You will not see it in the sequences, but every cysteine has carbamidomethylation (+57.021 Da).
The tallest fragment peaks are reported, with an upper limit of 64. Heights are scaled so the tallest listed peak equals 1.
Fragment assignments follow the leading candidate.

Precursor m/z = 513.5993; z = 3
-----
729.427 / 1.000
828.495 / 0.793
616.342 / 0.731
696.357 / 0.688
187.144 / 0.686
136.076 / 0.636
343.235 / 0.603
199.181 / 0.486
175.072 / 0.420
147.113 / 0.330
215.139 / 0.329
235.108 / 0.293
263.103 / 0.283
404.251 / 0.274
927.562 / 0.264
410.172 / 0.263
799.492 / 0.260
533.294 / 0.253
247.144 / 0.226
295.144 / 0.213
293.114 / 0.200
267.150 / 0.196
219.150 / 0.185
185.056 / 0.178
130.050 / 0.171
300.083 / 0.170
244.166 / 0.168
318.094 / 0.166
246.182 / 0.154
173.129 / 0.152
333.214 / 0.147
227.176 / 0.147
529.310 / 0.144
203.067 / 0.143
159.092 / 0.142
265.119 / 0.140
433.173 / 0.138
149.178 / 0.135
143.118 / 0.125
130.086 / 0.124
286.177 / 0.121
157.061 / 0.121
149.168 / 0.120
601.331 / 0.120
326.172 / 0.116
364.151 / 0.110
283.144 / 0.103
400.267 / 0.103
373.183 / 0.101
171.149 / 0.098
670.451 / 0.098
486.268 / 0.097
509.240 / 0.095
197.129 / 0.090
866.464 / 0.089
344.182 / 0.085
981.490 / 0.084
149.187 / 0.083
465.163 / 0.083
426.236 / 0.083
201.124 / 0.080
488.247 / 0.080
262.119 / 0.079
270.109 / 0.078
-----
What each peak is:
* 147.11 = y1
* 244.17 = y2
* 400.27 = y3
* 529.31 = y4
* 616.34 = y5
* 729.43 = y6
* 828.50 = y7
* 927.56 = y8
* 203.07 = b2
* 318.09 = b3
* 465.16 = b4
* 130.09 = y1-NH3
* 185.06 = b2-H2O
* 300.08 = b3-H2O
* 175.07 = a2
* 373.18 = internal SER
* 410.17 = internal DFF
* 486.27 = internal LSER
* 509.24 = internal DFFV
First choice: DSDFFVVLSERPK [99%]
Molecular formula: C70H107N17O22
Precursor mass error: -1.0 ppm
Bonds covered: 11 of 12
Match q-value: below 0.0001
Protein match: N-acetylmuramoyl-L-alanine amidase (amiD3, D5RBU0)
Measured neutral mass: 1537.776 Da

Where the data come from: In terms of species, the sample is from Fusobacterium nucleatum subsp. nucleatum ATCC 23726. Conditions of this sample: strain: ATCC 23726; material: cells; genome: NZ_CP028109.1. Protease: trypsin. Note that the data were acquired on Orbitrap Fusion with HCD fragmentation.